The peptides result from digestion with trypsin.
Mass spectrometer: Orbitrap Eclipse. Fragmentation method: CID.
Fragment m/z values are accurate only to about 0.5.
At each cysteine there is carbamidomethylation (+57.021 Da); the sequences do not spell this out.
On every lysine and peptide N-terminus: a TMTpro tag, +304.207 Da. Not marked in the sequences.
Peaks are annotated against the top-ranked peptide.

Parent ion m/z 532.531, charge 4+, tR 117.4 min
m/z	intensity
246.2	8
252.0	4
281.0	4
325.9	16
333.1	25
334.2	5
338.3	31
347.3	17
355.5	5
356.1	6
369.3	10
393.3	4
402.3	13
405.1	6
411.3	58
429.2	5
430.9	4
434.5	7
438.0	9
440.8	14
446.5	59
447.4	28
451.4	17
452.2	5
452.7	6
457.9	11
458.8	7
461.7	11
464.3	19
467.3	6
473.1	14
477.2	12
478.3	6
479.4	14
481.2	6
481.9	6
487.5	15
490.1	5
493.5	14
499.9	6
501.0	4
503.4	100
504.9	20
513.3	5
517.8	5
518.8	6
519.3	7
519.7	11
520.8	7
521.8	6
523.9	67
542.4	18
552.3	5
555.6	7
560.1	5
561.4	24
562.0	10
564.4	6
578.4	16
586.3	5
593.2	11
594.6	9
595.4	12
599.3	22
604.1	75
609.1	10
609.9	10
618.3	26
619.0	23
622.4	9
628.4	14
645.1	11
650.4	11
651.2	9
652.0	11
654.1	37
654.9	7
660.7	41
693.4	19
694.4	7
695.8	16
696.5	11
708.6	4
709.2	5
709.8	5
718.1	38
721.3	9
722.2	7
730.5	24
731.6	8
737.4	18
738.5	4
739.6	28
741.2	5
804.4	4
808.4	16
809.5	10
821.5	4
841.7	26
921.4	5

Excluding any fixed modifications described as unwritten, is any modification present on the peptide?
Nope.

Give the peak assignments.
y2 at 246.2 | y6^2 at 325.9 | y3 at 333.1 | b5^2 at 411.3 | y4 at 446.5 | y9^2 at 461.7 | b2 at 477.2 | y5 at 503.4 | y10^2 at 517.8 | b3 at 578.4 | b9^2 at 604.1 | y12^2 at 618.3 | y6 at 650.4 | y13^2 at 654.1 | b10^2 at 660.7 | b4 at 693.4 | b4 isotope at 694.4 | b11^2 at 695.8 | y14^2 at 718.1 | y7 at 737.4 | y7 isotope at 738.5 | b12^2 at 739.6 | y8 at 808.4 | y8 isotope at 809.5 | b5 at 821.5 | b14^2 at 841.7

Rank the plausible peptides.
#1 GDTDQASNILASFGLSAR	near certain

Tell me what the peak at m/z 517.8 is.
The peak at m/z 517.8 comes from y10^2, that is, the last 10 residues (ILASFGLSAR), charge 2+.

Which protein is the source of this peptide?
Matrin-3 (Matr3, Q8K310), residues 103 to 120 (shared; other genes: 1).